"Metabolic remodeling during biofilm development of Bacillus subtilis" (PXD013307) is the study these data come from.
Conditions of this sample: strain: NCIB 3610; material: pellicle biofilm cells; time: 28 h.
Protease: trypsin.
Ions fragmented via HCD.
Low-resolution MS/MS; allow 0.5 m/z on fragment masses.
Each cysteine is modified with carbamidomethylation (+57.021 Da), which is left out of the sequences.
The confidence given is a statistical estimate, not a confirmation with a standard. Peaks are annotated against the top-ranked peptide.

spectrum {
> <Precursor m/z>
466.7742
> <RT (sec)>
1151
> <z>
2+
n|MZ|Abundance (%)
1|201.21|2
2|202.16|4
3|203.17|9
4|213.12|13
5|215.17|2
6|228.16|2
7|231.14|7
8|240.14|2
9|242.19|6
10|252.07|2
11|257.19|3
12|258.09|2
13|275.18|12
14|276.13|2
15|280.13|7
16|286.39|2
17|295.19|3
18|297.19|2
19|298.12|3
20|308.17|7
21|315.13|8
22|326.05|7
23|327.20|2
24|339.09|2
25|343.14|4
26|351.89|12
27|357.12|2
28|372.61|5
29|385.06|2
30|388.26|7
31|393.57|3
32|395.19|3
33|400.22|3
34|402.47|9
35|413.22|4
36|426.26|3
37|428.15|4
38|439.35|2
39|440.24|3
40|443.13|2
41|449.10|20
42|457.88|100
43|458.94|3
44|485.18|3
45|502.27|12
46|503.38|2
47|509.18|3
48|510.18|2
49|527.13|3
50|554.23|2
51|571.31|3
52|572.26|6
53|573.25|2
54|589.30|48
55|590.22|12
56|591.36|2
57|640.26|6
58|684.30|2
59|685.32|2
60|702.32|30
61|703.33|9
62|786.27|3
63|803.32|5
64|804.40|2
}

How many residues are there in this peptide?
Residue count: 8.

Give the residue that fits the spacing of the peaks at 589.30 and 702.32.
With a residue mass of 113.08, leucine or isoleucine (L/I) matches the gap of 113.02.

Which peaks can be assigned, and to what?
275.18: y2 +KK; 388.26: y3 +L; 502.27: y4 +N; 589.30: y5 +S; 702.32: y6 +L; 351.89: y6(2+); 402.47: y7(2+) +T; 231.14: b2 +ET; 257.19: y2-H2O; 571.31: y5-H2O; 572.26: y5-NH3; 213.12: b2-H2O; 326.05: b3-H2O; 413.22: b4-H2O; 527.13: b5-H2O; 640.26: b6-H2O; 203.17: a2; 457.88: prec-H2O(2+); 503.38: y4 isotope; 573.25: y5-NH3 isotope; 590.22: y5 isotope; 703.33: y6 isotope

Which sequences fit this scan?
ETLSNLKK - 99%